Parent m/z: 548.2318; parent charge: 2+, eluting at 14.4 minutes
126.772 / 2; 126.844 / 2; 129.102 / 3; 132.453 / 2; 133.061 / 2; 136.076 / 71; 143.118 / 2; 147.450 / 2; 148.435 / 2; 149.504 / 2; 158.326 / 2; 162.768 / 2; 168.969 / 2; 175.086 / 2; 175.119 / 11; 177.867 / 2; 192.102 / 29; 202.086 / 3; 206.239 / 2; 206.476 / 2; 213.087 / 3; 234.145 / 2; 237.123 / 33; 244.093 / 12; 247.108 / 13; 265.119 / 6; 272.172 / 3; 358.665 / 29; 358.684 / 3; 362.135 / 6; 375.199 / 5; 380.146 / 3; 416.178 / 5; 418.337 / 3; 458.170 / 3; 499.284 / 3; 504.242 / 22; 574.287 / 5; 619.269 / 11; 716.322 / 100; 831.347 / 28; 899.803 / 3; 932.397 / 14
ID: YTDPDEAER
Posterior probability: 99%
Modifications: none
Calculated monoisotopic mass: 1094.4516 Da
Intensity explained: 78%
Cleavages seen: 7 of 8
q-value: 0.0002
Protein match: Citrate synthase (THSYN_00365, A0A2K8U208)
Location: 244-252
Measured neutral mass: 1094.449 Da
Order taken from the database: A7-E8
What each peak is:
- 136.076: immonium Y
- 175.119: y1
- 213.087: int. DP
- 237.123: a2
- 247.108: b2-H2O
- 265.119: b2
- 358.665: y6^2
- 362.135: b3-H2O
- 375.199: y3
- 380.146: b3
- 416.178: y7^2
- 504.242: y4
- 619.269: y5
- 716.322: y6
- 831.347: y7
- 932.397: y8

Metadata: Sample species: Candidatus Thiodictyon syntrophicum str. Cad16. The digestion used trypsin. The measurements used Q Exactive as the mass spectrometer and HCD for fragmentation.